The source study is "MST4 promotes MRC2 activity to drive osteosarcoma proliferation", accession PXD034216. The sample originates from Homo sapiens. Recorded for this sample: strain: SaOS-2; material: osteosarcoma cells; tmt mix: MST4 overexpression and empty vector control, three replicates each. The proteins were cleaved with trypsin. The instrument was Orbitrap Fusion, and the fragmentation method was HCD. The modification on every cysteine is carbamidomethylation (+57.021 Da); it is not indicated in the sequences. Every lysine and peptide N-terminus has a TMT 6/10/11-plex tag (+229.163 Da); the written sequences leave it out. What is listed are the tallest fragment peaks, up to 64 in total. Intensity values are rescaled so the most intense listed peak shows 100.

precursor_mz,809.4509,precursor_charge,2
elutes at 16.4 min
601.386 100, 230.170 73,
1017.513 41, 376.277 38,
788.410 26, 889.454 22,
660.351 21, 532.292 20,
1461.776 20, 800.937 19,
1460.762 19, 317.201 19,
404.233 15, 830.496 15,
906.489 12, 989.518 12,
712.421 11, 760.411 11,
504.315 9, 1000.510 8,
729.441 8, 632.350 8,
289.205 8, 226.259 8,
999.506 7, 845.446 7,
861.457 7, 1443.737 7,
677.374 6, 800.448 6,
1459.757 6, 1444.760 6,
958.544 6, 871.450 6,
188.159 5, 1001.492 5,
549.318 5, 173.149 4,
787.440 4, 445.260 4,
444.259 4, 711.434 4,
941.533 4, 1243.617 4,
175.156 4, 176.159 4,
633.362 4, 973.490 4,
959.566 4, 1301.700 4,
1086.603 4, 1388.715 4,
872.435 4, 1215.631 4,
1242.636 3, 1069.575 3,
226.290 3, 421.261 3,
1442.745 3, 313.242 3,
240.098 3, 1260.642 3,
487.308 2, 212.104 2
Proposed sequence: SSQQQTQPQK [99%]
PTMs: only the fixed ones
Molecular formula: C62[13C]8H118N18[15N]2O23
Monoisotopic mass: 1616.8888 Da
Precursor mass error: -0.9 ppm
Explained intensity: 74%
Cleavages seen: 8 of 9
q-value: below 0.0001
Organism: Homo sapiens
Measured neutral mass: 1616.887 Da
Assigned peaks: 376.277 -> y1, 601.386 -> y3, 729.441 -> y4, 830.496 -> y5, 958.544 -> y6, 1086.603 -> y7, 1301.700 -> y9, 317.201 -> b1, 404.233 -> b2, 532.292 -> b3, 660.351 -> b4, 788.410 -> b5, 889.454 -> b6, 1017.513 -> b7, 1242.636 -> b9, 487.308 -> y2-NH3, 711.434 -> y4-H2O, 712.421 -> y4-NH3, 941.533 -> y6-NH3, 1069.575 -> y7-NH3, 871.450 -> b6-H2O, 872.435 -> b6-NH3, 999.506 -> b7-H2O, 289.205 -> a1, 760.411 -> a5, 861.457 -> a6, 989.518 -> a7, 800.448 -> prec-H2O++, 800.937 -> prec-NH3++, 230.170 -> tag ion, 1000.510 -> b7-H2O iso1